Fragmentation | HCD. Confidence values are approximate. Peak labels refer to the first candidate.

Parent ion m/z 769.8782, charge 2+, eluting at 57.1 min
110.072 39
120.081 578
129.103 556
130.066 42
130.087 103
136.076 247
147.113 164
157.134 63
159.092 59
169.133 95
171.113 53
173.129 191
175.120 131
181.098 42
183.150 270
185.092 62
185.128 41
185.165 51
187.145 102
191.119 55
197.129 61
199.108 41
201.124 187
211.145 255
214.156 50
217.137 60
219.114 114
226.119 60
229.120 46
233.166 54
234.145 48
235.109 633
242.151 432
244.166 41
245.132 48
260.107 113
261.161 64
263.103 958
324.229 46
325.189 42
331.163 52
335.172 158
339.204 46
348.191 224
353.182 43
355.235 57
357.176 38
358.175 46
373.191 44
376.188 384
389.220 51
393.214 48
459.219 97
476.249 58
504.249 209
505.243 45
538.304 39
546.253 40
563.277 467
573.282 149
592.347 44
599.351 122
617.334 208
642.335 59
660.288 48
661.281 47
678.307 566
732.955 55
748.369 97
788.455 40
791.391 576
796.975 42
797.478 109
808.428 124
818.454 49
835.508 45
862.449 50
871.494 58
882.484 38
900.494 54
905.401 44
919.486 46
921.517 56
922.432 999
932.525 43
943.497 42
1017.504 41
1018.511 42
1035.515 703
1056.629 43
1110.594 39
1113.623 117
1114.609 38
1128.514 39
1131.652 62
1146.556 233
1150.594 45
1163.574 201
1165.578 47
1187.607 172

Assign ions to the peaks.
922.432: y8+
263.103: b2+
1035.515: y9+
235.109: a2+
120.081: Imm-F
791.391: y7+
678.307: y6+
129.103: y1-H2O+
563.277: y5+
242.151: int(LQ)
376.188: b3+
1146.556: y10-NH3+
348.191: y3+
504.249: b4+
617.334: b5+
1163.574: y10+
201.124: int(ID-CO)
147.113: y1+
573.282: y10-H2O++
130.087: y1-NH3+
459.219: y4-NH3+
748.369: b6+
261.161: int(FL)
217.137: int(LM-CO)
476.249: y4+
355.235: int(LQL)
233.166: int(FL-CO)
331.163: y3-NH3+
389.220: int(FLQ)
214.156: int(LQ-CO)
245.132: int(LM)
234.145: y2+
660.288: y6-H2O+
661.281: y6-NH3+
229.120: int(ID)
358.175: b3-H2O+
373.191: int(QLM)
905.401: y8-NH3+
1018.511: y9-H2O+ M+1
1017.504: y9-H2O+
546.253: y5-NH3+

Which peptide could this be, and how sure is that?
DFLQLMIDSQNSK
Assignment confidence: very high, 99%

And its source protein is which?
Cytochrome P450 3A4 (CYP3A4, P08684), residues 270 to 282; it is shared, with other genes numbering 2.

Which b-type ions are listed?
b2, b3, b4, b5 and b6.

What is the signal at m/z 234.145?
You are looking at y2+ at m/z 234.145, which corresponds to the last 2 residues (SK), charge 1+.

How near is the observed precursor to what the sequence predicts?
The calculated value is m/z 769.8796, and the resulting error is -1.8 ppm.